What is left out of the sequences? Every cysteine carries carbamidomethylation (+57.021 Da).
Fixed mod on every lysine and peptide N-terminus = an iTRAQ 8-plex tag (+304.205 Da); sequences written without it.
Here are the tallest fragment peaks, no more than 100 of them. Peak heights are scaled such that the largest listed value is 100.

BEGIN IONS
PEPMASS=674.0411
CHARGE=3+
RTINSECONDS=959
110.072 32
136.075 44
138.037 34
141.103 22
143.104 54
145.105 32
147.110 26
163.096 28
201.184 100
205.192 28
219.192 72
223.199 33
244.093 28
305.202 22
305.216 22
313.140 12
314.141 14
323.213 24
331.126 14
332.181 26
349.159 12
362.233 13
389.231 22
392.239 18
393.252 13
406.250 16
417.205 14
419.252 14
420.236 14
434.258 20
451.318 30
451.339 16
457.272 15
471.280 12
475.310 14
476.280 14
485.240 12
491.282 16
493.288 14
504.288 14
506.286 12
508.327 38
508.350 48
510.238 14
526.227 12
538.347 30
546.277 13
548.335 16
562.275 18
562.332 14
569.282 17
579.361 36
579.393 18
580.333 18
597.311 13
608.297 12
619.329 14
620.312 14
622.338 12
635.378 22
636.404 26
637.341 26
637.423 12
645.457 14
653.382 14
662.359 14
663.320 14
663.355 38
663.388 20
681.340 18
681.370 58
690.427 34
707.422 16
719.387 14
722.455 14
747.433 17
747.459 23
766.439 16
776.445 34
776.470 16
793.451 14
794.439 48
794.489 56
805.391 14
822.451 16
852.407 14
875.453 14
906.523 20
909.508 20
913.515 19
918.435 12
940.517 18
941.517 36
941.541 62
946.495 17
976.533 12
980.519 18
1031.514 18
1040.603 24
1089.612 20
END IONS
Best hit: STSTLFVASDQAGK (prob. 90%)
Elemental formula: C74[13C]14H146N22[15N]2O29
Theoretical neutral mass: 2019.1098 Da
Mass error: -4.1 ppm
Explained intensity: 20%
Bonds covered: 13 of 13
Precursor neutral mass: 2019.101 Da
Annotation: 451.318 is y1+ | 508.327 is y2+ | 579.361 is y3+ | 707.422 is y4+ | 822.451 is y5+ | 909.508 is y6+ | 980.519 is y7+ | 392.239 is b1+ | 493.288 is b2+ | 580.333 is b3+ | 681.370 is b4+ | 794.439 is b5+ | 941.517 is b6+ | 1040.603 is b7+ | 663.355 is b4-H2O+ | 776.445 is b5-H2O+

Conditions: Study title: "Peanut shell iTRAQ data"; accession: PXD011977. Material from Arachis hypogaea was analysed. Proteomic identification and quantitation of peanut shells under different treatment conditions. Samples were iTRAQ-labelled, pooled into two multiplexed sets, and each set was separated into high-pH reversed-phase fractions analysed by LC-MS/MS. Sample details: run type: fraction series; material: shell; extract: high-pH reversed-phase peptide fraction; itraq channels: mixed treatment conditions. Digestion was done with trypsin. The instrument in this experiment was TripleTOF 5600.